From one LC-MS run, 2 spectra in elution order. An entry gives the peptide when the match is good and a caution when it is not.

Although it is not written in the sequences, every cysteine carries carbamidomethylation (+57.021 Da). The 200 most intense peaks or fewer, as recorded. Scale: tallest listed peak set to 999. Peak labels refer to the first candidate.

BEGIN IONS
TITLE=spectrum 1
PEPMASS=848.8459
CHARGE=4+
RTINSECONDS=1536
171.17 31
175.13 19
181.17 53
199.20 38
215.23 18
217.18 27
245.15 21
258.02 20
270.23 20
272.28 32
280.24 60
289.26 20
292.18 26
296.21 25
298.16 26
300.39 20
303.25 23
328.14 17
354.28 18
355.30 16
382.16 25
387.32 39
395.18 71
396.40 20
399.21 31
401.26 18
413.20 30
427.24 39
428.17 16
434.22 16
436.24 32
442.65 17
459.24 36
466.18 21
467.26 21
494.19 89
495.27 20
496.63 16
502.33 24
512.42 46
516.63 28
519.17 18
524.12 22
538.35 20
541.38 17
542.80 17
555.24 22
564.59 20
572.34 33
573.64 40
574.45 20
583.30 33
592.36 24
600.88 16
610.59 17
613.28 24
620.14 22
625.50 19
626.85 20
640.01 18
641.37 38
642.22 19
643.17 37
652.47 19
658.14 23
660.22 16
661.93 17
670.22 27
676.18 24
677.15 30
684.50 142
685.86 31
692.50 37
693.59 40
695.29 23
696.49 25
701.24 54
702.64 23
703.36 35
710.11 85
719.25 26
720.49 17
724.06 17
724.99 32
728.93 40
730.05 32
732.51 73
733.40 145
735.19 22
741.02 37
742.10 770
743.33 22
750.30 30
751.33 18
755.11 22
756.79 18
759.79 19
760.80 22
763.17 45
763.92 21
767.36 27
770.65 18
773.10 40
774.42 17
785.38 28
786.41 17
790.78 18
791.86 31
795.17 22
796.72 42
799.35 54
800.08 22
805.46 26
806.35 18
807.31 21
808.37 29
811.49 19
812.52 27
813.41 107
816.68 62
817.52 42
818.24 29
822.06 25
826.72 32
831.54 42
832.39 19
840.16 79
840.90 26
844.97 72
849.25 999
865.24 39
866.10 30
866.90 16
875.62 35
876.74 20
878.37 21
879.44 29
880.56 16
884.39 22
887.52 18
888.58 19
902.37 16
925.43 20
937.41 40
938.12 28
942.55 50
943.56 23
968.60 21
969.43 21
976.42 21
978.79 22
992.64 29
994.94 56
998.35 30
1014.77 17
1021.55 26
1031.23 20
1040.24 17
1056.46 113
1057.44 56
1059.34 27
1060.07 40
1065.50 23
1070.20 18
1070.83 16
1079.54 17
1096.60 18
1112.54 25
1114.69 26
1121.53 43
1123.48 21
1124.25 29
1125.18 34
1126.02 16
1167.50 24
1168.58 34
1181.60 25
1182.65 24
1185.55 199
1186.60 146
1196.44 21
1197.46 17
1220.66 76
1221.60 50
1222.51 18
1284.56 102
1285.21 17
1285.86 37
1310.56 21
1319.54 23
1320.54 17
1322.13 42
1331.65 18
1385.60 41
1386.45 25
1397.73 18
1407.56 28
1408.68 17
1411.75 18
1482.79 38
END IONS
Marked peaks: 175.13 y1 | 303.25 y2 | 459.24 y4 | 572.34 y5 | 732.51 y6 | 976.42 y8 | 1220.66 y10 | 1319.54 y11 | 401.26 b3 | 902.37 b7 | 1221.60 y10 isotope | 1320.54 y11 isotope
Proposed peptide: REDKEDEEDEEDDDVSHVDEEDCLGVQR as its M+1 isotope, probability 0.60; alternatively another sequence or form, probability 0.40
Measured neutral mass: 3391.354 Da (M+1 peak)

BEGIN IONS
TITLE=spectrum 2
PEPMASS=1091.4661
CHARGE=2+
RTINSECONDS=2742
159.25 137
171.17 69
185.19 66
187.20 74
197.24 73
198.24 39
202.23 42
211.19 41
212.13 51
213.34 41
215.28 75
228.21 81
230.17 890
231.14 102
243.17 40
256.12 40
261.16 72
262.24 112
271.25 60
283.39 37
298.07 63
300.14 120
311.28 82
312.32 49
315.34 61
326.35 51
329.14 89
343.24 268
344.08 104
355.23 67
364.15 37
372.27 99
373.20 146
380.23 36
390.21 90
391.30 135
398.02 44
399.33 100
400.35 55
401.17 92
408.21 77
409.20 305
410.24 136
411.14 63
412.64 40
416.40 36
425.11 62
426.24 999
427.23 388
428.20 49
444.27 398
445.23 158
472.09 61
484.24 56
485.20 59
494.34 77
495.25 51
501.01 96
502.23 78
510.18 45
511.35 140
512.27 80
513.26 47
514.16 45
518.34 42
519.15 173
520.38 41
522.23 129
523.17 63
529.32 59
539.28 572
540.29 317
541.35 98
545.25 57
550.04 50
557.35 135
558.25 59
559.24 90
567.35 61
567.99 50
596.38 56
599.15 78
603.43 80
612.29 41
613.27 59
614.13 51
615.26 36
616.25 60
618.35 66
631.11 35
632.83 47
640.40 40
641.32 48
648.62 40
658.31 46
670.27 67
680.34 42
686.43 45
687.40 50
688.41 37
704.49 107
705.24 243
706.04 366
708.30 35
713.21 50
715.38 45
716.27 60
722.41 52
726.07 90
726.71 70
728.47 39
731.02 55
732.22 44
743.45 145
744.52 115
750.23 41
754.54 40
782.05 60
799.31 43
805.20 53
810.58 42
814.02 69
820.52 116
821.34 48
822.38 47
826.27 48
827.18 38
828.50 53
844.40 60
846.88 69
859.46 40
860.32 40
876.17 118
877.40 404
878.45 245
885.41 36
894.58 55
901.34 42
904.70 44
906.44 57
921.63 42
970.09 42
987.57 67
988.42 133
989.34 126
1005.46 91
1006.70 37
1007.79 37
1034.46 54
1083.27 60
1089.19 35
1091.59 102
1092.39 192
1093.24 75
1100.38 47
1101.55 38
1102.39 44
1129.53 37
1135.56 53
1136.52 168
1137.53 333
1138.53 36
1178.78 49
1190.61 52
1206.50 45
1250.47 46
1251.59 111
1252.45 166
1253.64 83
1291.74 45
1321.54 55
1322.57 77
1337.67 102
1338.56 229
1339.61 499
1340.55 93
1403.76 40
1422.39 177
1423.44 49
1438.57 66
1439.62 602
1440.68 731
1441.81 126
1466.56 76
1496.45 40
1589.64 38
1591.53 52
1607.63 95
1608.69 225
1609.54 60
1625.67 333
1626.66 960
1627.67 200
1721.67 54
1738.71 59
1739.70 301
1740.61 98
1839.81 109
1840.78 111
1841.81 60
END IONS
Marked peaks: 262.24 y2 | 390.21 y3 | 519.15 y4 | 705.24 y6 | 820.52 y7 | 877.40 y8 | 1005.46 y9 | 1136.52 y10 | 1251.59 y11 | 1338.56 y12 | 1439.62 y13 | 1625.67 y14 | 1738.71 y15 | 1839.81 y16 | 230.17 b2 | 343.24 b3 | 444.27 b4 | 557.35 b5 | 743.45 b6 | 844.40 b7 | 372.27 y3-H2O | 373.20 y3-NH3 | 988.42 y9-NH3 | 1321.54 y12-NH3 | 1607.63 y14-H2O | 1608.69 y14-NH3 | 212.13 b2-H2O | 426.24 b4-H2O | 539.28 b5-H2O | 529.32 a5 | 715.38 a6 | 159.25 W immonium | 427.23 b4-H2O isotope | 445.23 b4 isotope | 558.25 b5 isotope | 821.34 y7 isotope | 878.45 y8 isotope | 1609.54 y14-NH3 isotope | 1840.78 y16 isotope
Proposed peptide: DNLTLWTSDMQGDGEEQN[+0.9840]K, probability 0.75; alternatively DNLTLWTSDMQGDGEEQ[+0.9840]NK, probability 0.25
The fragments leave the site open.
Protein: 14-3-3 protein epsilon (YWHAE, P62258) | Protein positions: 226-244 | Measured neutral mass: 2180.918 Da

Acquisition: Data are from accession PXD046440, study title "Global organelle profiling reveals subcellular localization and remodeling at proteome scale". Species in the dataset: Homo sapiens and Human coronavirus OC43. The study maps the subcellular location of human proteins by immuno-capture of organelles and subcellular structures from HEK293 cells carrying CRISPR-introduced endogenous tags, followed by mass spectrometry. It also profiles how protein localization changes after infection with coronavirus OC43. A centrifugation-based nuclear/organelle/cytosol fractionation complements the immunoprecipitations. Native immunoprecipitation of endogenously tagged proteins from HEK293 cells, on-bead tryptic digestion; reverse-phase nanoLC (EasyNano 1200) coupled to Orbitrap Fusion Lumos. The sample: strain: HEK293; material: cells. Peptides were generated by digestion with trypsin. Acquisition: HCD on Orbitrap Fusion Lumos. Fragment m/z values are accurate only to about 0.5.